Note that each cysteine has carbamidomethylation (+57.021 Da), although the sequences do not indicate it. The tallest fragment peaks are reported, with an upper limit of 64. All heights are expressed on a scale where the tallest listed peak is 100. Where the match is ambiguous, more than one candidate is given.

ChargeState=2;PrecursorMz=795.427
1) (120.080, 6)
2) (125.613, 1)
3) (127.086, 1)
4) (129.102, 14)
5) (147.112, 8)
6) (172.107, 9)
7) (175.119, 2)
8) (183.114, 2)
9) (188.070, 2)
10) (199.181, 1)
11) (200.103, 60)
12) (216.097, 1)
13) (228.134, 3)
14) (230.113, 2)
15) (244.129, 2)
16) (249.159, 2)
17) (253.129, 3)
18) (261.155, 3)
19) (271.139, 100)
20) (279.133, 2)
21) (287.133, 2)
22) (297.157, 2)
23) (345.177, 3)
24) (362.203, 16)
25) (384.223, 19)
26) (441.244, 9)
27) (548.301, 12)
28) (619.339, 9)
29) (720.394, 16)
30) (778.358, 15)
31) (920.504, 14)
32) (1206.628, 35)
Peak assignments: 147.112 -> y1 | 261.155 -> y2 | 362.203 -> y3 | 548.301 -> y5 | 619.339 -> y6 | 720.394 -> y7 | 920.504 -> y9 | 1206.628 -> y12 | 200.103 -> b2 | 271.139 -> b3 | 384.223 -> b4 | 441.244 -> b5 | 129.102 -> y1-H2O | 244.129 -> y2-NH3 | 345.177 -> y3-NH3 | 253.129 -> b3-H2O | 172.107 -> a2 | 216.097 -> internal-TN | 230.113 -> internal-QT | 287.133 -> internal-GQT
Leading candidate: [+43.0058]-GVAIGQTSLTASVTNK - strong, 90%
Molecular formula: C66H116N20O25 | Monoisotopic mass: 1588.8420 Da | Matched intensity: 89% | Bonds covered: 11 of 15 | Species: Homo sapiens | Order taken from the database: G1-V2, Q6-T7, S8-L9, S12-V13

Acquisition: Sample: Homo sapiens. Digestion: trypsin. Data were collected on Q Exactive.